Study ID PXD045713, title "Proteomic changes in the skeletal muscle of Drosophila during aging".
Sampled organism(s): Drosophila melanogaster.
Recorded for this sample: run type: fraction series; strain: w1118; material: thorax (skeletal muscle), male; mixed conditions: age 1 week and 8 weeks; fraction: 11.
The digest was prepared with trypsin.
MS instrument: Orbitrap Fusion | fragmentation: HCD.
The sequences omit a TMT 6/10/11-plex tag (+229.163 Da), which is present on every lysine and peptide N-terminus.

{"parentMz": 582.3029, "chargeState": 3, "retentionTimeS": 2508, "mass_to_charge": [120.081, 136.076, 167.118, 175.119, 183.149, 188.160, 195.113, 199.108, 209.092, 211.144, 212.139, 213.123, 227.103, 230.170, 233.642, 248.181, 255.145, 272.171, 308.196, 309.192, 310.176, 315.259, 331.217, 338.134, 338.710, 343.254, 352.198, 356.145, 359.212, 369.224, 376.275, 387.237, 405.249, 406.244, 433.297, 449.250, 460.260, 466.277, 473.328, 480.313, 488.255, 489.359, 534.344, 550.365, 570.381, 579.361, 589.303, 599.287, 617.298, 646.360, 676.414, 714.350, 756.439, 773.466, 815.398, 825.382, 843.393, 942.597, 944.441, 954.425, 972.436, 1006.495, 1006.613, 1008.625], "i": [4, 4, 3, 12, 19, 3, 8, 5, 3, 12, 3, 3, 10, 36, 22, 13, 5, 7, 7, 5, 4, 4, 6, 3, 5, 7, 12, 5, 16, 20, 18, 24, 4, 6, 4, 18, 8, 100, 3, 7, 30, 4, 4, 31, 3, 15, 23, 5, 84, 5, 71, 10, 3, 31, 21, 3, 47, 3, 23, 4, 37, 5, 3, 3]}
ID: EEEPEEPPLPPPR
Confidence: confident, 99%
Modifications: only the fixed ones; Formula: C75[13C]4H122N17[15N]O26; Theoretical neutral mass: 1743.8882 Da; Mass error: -0.8 ppm; Backbone bonds with an ion: 12 of 12; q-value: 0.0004; Precursor neutral mass: 1743.887 Da
What each peak is: 167.118: int(PP-CO), 175.119: y1, 183.149: int(PL-CO), 195.113: int(PP), 199.108: int(EP-CO), 209.092: int(EP-H2O), 211.144: int(PL), 227.103: int(EP), 230.170: intact tag, 233.642: y4 2+, 255.145: y2-NH3, 272.171: y2, 308.196: int(PPL), 331.217: a1, 338.134: int(EEP-H2O), 338.710: y6 2+, 352.198: y3-NH3, 356.145: int(EEP), 359.212: b1, 369.224: y3, 387.237: y7 2+, 405.249: int(PPLP), 449.250: y4-NH3, 460.260: a2, 466.277: y4, 488.255: b2, 579.361: y5, 589.303: a3, 599.287: b3-H2O, 617.298: b3, 676.414: y6, 714.350: b4, 756.439: y7-NH3, 773.466: y7, 815.398: a5, 825.382: b5-H2O, 843.393: b5, 944.441: a6, 954.425: b6-H2O, 972.436: b6